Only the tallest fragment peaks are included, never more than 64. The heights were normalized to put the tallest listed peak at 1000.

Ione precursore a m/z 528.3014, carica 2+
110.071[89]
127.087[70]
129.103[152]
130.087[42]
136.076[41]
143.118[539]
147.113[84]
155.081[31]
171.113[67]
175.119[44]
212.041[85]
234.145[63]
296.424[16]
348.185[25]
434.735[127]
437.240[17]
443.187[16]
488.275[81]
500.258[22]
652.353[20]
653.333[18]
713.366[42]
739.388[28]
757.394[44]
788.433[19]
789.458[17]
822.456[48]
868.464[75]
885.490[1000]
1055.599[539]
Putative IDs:
* GLPVRGQNSK [0.99]
Modifications: none
Formula: C44H78N16O14
Theoretical neutral mass: 1054.5883 Da
Precursor mass error: -0.1 ppm
Share of listed intensity explained: 81%
Bond coverage: 5 of 9
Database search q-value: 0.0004
Source protein: Small ribosomal subunit protein uS13 (rpsM, P20282)
Neutral mass: 1054.588 Da
Peak labels: 129.103 -> y1-18, 130.087 -> y1-17, 143.118 -> a2, 147.113 -> y1, 171.113 -> b2, 234.145 -> y2, 348.185 -> y3, 434.735 -> y8-17(2+), 652.353 -> PVRGQN internal, 788.433 -> y7, 822.456 -> b8, 868.464 -> y8-17, 885.490 -> y8, 1055.599 -> prec

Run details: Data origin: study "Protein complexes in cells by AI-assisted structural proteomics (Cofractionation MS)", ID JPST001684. Source organism: Bacillus subtilis subsp. subtilis str. 168. Sample conditions: strain: 168. The protein sample was treated with trypsin for digestion. Mass spectrometer used: Q Exactive.